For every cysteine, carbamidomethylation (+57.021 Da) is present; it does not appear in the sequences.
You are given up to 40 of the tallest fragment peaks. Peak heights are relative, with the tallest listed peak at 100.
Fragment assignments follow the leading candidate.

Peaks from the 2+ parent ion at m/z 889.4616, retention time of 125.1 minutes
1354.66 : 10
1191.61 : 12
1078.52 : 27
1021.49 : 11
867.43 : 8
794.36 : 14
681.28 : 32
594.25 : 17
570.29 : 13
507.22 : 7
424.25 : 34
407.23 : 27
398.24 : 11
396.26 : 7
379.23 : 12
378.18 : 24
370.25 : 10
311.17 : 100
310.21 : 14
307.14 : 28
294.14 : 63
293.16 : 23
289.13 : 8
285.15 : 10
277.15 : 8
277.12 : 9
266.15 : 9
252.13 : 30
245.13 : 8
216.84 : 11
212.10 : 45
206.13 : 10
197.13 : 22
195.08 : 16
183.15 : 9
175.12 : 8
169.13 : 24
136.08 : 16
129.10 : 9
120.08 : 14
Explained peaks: y2 +CK at 307.14 | y3 +A at 378.18 | y4 +E at 507.22 | y5 +S at 594.25 | y6 +S at 681.28 | y7 +I at 794.36 | y10 +GGI at 1021.49 | y11 +G at 1078.52 | y12 +L at 1191.61 | y13 +Y at 1354.66 | b2 +NP at 212.10 | b3 +V at 311.17 | b4 +L at 424.25 | y1-18 at 129.10 | y2-18 at 289.13 | b2-17 at 195.08 | b3-18 at 293.16 | b3-17 at 294.14 | b4-17 at 407.23 | b5-17 at 570.29 | a4 at 396.26 | internal PV-28 at 169.13 | internal PV at 197.13 | internal LY at 277.15 | internal LGGG at 285.15 | internal PVL at 310.21 | imm Y at 136.08
Top candidate: NPVLYLGGGIISSEACK
Match probability: 0.99
Formula: C78H128N20O25S; Precursor mass error: +0.4 ppm; Explained intensity: 81%; Bond coverage: 12 of 16; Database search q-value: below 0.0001; From protein: Acetolactate synthase (ilvB, B4EWB2); Residues: 213-229; Taxon: Proteus mirabilis; Residues whose order the peaks leave open: N1-P2, G8-I10, C16-K17

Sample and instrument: Species listed for the study: Candida albicans and Proteus mirabilis HI4320. Experimental condition: strain: HI4320; medium: KBM cell culture medium; treatment: none (unconditioned medium); time: 5 h. The protease used was trypsin. The instrument used was Q Exactive HF.